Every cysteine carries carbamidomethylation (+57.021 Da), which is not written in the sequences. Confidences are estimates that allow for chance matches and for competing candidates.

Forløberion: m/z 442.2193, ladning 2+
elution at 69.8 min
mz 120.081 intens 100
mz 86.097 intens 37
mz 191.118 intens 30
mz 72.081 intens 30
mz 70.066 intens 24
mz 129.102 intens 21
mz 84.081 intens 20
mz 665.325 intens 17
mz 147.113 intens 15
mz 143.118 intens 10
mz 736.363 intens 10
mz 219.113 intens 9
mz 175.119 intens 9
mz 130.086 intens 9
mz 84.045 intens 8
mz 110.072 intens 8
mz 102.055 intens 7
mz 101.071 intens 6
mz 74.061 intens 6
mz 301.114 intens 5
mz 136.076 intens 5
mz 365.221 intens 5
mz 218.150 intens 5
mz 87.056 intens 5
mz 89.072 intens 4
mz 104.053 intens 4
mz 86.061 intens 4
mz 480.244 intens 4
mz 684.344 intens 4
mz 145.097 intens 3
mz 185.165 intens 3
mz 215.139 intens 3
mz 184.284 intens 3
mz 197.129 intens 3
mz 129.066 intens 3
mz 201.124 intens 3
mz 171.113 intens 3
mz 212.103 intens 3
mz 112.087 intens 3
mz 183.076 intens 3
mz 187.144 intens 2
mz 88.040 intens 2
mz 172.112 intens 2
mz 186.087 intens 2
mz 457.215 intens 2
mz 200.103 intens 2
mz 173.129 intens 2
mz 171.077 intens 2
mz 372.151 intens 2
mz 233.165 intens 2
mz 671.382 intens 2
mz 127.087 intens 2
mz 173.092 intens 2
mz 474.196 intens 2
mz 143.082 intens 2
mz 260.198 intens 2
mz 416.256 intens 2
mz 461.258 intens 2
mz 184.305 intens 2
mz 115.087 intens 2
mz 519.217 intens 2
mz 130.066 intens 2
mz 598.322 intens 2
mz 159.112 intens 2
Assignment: FAGQDFAK, probability 99%
Modifications: none
Theoretical neutral mass: 882.4236 Da
Precursor error: +0.5 ppm
Matched intensity: 56%
Species: Homo sapiens
Measured neutral mass: 882.424 Da
Order not fixed by the main ion series: G3-Q4
Labelled peaks:
mz 120.081 intens 100 [immonium F]
mz 86.097 intens 37 [?]
mz 191.118 intens 30 [a2]
mz 72.081 intens 30 [?]
mz 70.066 intens 24 [?]
mz 129.102 intens 21 [y1-H2O]
mz 84.081 intens 20 [immonium K-NH3]
mz 665.325 intens 17 [y6]
mz 147.113 intens 15 [y1]
mz 143.118 intens 10 [?]
mz 736.363 intens 10 [y7]
mz 219.113 intens 9 [b2]
mz 175.119 intens 9 [?]
mz 130.086 intens 9 [y1-NH3]
mz 84.045 intens 8 [immonium Q-NH3]
mz 110.072 intens 8 [?]
mz 102.055 intens 7 [?]
mz 101.071 intens 6 [immonium Q]
mz 74.061 intens 6 [?]
mz 301.114 intens 5 [int(GQD)]
mz 136.076 intens 5 [?]
mz 365.221 intens 5 [y3]
mz 218.150 intens 5 [y2]
mz 87.056 intens 5 [?]
mz 89.072 intens 4 [?]
mz 104.053 intens 4 [?]
mz 86.061 intens 4 [?]
mz 480.244 intens 4 [y4]
mz 684.344 intens 4 [?]
mz 145.097 intens 3 [?]
mz 185.165 intens 3 [?]
mz 215.139 intens 3 [?]
mz 184.284 intens 3 [?]
mz 197.129 intens 3 [?]
mz 129.066 intens 3 [int(AG)]
mz 201.124 intens 3 [y2-NH3]
mz 171.113 intens 3 [?]
mz 212.103 intens 3 [?]
mz 112.087 intens 3 [?]
mz 183.076 intens 3 [?]
mz 187.144 intens 2 [?]
mz 88.040 intens 2 [immonium D]
mz 172.112 intens 2 [?]
mz 186.087 intens 2 [int(GQ)]
mz 457.215 intens 2 [?]
mz 200.103 intens 2 [?]
mz 173.129 intens 2 [?]
mz 171.077 intens 2 [?]
mz 372.151 intens 2 [int(AGQD)]
mz 233.165 intens 2 [?]
mz 671.382 intens 2 [?]
mz 127.087 intens 2 [?]
mz 173.092 intens 2 [?]
mz 474.196 intens 2 [?]
mz 143.082 intens 2 [?]
mz 260.198 intens 2 [?]
mz 416.256 intens 2 [?]
mz 461.258 intens 2 [?]
mz 184.305 intens 2 [?]
mz 115.087 intens 2 [?]
mz 519.217 intens 2 [b5]
mz 130.066 intens 2 [?]
mz 598.322 intens 2 [?]
mz 159.112 intens 2 [?]

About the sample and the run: Organism of origin: Homo sapiens. Digestion protease: trypsin. MS2 fragmentation method: HCD.